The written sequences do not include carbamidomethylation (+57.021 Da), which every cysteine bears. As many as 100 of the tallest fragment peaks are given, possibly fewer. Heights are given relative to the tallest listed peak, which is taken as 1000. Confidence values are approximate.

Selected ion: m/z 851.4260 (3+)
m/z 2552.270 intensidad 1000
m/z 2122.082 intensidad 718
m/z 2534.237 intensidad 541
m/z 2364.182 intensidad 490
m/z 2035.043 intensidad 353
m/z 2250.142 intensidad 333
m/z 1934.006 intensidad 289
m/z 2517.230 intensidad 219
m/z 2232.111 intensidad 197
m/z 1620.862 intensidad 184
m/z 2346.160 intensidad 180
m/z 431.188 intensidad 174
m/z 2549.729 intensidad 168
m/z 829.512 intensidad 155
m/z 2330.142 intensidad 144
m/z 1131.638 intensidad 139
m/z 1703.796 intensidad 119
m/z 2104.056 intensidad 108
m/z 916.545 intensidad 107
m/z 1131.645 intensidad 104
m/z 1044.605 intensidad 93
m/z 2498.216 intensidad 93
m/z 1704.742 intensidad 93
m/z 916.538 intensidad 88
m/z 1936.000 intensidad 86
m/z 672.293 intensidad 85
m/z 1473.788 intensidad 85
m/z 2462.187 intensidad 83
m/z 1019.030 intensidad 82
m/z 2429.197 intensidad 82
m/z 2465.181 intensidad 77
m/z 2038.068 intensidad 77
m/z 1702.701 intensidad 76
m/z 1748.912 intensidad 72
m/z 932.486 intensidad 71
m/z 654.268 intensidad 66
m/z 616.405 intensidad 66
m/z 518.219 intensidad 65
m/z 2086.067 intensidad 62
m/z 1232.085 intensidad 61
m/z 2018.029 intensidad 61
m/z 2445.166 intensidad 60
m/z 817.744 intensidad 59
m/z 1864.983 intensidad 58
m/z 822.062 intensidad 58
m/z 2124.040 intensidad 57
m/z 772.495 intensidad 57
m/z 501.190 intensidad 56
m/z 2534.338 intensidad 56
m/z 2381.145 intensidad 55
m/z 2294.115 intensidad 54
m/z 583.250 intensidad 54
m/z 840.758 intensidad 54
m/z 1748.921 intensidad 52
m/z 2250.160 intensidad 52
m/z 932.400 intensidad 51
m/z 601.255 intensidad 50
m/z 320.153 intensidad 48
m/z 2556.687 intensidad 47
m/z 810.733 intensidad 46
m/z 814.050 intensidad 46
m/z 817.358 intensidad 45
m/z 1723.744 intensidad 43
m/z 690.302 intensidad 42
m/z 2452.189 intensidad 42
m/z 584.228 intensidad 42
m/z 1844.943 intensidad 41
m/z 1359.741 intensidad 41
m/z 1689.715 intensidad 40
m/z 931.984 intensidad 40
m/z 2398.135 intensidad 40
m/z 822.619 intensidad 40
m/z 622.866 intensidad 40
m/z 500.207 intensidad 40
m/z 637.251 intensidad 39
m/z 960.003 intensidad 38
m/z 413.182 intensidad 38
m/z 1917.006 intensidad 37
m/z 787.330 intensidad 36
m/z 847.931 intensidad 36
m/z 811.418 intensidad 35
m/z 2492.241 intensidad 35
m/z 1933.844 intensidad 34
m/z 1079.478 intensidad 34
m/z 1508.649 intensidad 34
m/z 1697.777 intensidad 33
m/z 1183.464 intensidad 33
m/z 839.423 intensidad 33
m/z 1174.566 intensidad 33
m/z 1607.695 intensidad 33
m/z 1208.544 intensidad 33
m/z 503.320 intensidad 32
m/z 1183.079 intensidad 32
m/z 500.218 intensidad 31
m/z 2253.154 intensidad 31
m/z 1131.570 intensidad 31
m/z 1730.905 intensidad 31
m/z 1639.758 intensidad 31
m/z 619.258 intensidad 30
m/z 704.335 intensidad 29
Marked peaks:
ion	m/z
y4	503.320
y5	616.405
y7	772.495
y8	829.512
y9	916.545
y10	1044.605
y11	1131.638
y12++	622.866
y13	1359.741
y14	1473.788
y15	1620.862
y16	1748.921
y17++	931.984
y18	1934.006
y19	2035.043
y20	2122.082
y21	2250.142
y22	2364.182
y23+++	817.744
b4	431.188
b5	518.219
b6	619.258
b7	690.302
b9	932.400
b10	1079.478
b14	1508.649
b16	1723.744
y16-H2O	1730.905
y17-H2O	1844.943
y19-NH3	2018.029
y20-H2O	2104.056
y21-H2O	2232.111
y22-H2O	2346.160
b4-H2O	413.182
b5-H2O	500.207
b5-NH3	501.190
b6-H2O	601.255
b7-H2O	672.293
b8-NH3	787.330
precursor	2552.270
y17++ isotope	932.486
Top hit: TSNQSTANQFNDLSQSGGVIDLKK, 99%
Modifications: none; Calculated monoisotopic mass: 2551.2514 Da; Precursor error: +1.9 ppm; Intensity explained: 59%; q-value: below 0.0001; Protein: Peptidase S8 (D1632_14605, A0A3M7L7S0); Residues: 504-527; Organism: Chryseobacterium nematophagum; Neutral mass: 2551.256 Da

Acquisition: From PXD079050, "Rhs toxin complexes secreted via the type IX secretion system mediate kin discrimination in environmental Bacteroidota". Sample organism: Chryseobacterium nematophagum. Conditions of this sample: material: culture supernatant (secreted proteins); time: overnight culture; extract: TCA precipitation. The peptides result from digestion with trypsin. Acquisition instrument: timsTOF HT.